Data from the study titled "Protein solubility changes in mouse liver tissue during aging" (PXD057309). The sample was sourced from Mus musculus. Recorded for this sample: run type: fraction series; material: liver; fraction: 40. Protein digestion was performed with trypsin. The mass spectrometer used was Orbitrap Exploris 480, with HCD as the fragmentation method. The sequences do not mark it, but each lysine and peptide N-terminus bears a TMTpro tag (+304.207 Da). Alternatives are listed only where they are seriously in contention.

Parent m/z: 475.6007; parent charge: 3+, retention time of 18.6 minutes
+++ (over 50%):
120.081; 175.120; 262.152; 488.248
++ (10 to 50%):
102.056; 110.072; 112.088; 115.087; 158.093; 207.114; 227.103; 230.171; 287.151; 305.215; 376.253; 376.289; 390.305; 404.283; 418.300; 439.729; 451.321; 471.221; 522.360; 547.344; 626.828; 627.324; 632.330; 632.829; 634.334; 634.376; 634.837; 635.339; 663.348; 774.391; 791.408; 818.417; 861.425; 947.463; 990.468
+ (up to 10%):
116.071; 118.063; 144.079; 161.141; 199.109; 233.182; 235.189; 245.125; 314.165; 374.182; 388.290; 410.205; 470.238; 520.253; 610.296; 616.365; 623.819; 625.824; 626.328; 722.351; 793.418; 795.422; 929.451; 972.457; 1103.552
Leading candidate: LESFRPESR
Est. probability: 99%
Mods: only the fixed ones; Error: +4.1 ppm; Explained intensity: 60%; Bond coverage: 6 of 8; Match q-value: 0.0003; Source protein: Paladin (Pald1, P70261); Organism: Mus musculus
Matched peaks: 175.12 (y_1 +R); 262.15 (y_2 +S); 488.25 (y_4 +PE); 439.73 (y_7^2 +SFR); 418.30 (b_1 +L); 547.34 (b_2 +E); 634.38 (b_3 +S); 158.09 (y_1-NH3); 245.13 (y_2-NH3); 470.24 (y_4-H2O); 471.22 (y_4-NH3); 627.32 (y_5-NH3); 314.17 (y_5-NH3^2); 774.39 (y_6-NH3); 861.43 (y_7-NH3); 990.47 (y_8-NH3); 616.37 (b_3-H2O); 390.31 (a_1); 199.11 (PE-CO internal); 227.10 (PE internal); 520.25 (ESFR internal); 102.06 (imm. E); 112.09 (imm. R-NH3); 120.08 (imm. F); 305.22 (whole tag)